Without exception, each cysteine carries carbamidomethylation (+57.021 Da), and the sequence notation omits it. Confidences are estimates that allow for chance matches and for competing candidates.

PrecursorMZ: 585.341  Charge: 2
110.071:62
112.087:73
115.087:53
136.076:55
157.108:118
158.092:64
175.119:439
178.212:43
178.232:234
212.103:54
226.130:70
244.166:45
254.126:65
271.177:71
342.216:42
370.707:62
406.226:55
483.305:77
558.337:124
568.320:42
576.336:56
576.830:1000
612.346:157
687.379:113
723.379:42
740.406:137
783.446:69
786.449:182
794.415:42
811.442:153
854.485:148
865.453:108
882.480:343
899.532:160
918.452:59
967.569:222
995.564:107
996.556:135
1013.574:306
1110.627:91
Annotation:
175.119: y1
558.337: y5
687.379: y6
786.449: y7
899.532: y8
1013.574: y9
483.305: b4
612.346: b5
740.406: b6
370.707: b6^2
811.442: b7
406.226: b7^2
882.480: b8
995.564: b9
157.108: y1-18
158.092: y1-17
271.177: y2-17
342.216: y3-17
996.556: y9-17
254.126: b2-17
723.379: b6-17
794.415: b7-17
865.453: b8-17
783.446: a7
854.485: a8
967.569: a9
576.336: p-18^2
576.830: p-17^2
112.087: Imm-R-17
Top candidate: RNIVEQAAIR (confidence 99%)
Modified residues: none | Measured neutral mass: 1168.667 Da | Cleavage: one end was not made by the enzyme | Order not shown by the fragments: none

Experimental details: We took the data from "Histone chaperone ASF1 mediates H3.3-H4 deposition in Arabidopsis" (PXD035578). The sample derives from Arabidopsis thaliana. Experimental condition: strain: Col-0; method: IP-MS, 140 min gradient, Orbitrap. The peptides come from proteins digested with trypsin. Acquired with HCD fragmentation.